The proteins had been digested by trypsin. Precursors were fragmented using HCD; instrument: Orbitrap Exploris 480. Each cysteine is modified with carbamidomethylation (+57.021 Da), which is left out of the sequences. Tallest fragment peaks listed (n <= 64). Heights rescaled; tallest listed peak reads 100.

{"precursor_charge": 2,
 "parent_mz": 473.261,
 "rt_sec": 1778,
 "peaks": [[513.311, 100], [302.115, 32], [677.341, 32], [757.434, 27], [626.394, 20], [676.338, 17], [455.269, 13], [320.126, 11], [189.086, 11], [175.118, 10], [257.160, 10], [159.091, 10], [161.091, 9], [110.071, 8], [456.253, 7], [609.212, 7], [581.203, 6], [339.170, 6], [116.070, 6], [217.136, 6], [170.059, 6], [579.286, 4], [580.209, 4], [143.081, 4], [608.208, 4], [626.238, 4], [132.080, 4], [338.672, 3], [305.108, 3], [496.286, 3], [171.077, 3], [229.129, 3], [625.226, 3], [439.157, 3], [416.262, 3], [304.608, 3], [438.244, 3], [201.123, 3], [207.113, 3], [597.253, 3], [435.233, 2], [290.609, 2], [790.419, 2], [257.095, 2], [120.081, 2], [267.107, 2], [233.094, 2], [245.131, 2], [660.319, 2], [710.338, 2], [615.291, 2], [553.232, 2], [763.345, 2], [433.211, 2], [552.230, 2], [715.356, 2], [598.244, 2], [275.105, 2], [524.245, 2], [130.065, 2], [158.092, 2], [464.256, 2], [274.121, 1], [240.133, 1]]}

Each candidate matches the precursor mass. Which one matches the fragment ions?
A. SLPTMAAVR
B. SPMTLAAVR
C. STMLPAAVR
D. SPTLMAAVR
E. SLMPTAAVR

STMLPAAVR, option C. Matching the b and y ions to the spectrum gives 3 for A, 2 for B, 9 for C, 2 for D and 3 for E.

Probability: 0.99
What each peak is: 143.081 int AA, 158.092 y1-NH3, 161.091 a2, 171.077 b2-H2O, 175.118 y1, 189.086 b2, 217.136 int ML-CO, 233.094 int TM, 240.133 int PAA, 245.131 int ML, 257.160 y5++, 302.115 b3-H2O, 320.126 b3, 416.262 y4, 433.211 b4, 464.256 parent-H2O++, 496.286 y5-NH3, 513.311 y5, 626.394 y6, 757.434 y7